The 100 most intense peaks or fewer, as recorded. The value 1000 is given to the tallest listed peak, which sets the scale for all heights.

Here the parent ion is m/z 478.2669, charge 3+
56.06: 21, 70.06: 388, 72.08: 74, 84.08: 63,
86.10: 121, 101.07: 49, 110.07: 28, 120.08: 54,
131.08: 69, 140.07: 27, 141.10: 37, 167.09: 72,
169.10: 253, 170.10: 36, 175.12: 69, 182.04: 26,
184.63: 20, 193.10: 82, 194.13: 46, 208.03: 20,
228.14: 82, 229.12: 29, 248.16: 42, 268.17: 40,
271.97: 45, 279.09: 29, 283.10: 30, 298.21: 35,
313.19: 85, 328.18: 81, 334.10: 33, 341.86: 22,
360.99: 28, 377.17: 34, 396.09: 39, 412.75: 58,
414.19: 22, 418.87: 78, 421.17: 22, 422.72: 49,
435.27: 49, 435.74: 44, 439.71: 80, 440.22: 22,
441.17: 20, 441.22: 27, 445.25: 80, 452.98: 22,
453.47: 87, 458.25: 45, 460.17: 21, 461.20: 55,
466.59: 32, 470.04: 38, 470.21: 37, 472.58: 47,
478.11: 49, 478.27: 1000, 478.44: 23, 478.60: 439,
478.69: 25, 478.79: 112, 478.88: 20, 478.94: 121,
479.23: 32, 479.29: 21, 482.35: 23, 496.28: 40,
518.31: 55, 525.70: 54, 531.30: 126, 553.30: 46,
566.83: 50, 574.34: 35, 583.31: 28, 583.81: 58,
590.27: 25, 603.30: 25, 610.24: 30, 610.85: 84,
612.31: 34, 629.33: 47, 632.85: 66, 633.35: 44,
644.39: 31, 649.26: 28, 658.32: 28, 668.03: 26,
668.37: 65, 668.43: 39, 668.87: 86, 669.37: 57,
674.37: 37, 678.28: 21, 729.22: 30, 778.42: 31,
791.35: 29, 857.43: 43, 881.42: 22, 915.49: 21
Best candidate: PAVARPEGHVPFR (very high)
Mods: none
Calculated monoisotopic mass: 1431.7735 Da
Error: +3.7 ppm
Intensity explained: 25%
Backbone bonds with an ion: 7 of 12
Protein match: Protein translocase subunit SecY (secY, I3R7N6)
Observed mass: 1431.779 Da
Cleavage: one end was not made by the enzyme
Order not shown by the fragments: A4-R5, P6-G8, V10-F12
Ions assigned:
70.06 imm P
72.08 imm V
110.07 imm H
120.08 imm F
141.10 a2
169.10 b2
170.10 b2 isotope
175.12 y1
248.16 b5++
268.17 b3
328.18 y5++
458.25 b9++
518.31 y4
574.34 b6-H2O
583.31 y10++
632.85 y11++
633.35 y11++ isotope
668.37 y12++
668.87 y12++ isotope
669.37 y12++ 2nd isotope
778.42 b8
915.49 b9

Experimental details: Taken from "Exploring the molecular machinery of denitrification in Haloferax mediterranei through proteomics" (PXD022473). Sample from Haloferax mediterranei ATCC 33500. Sample details: strain: R-4 (ATCC 33500); material: membrane fraction (detergent micelles); genotype: wild type; treatment: anaerobic with 50 mM nitrate (denitrifying); time: 6 days anaerobic incubation; medium: 20% salt water with 0.5% yeast extract; extract: Triton X-100 solubilised membrane proteins; method: reversed-phase peptide LC, positive ESI QTOF, Auto MS/MS. Protease used: trypsin. Ion dissociation was performed by CID.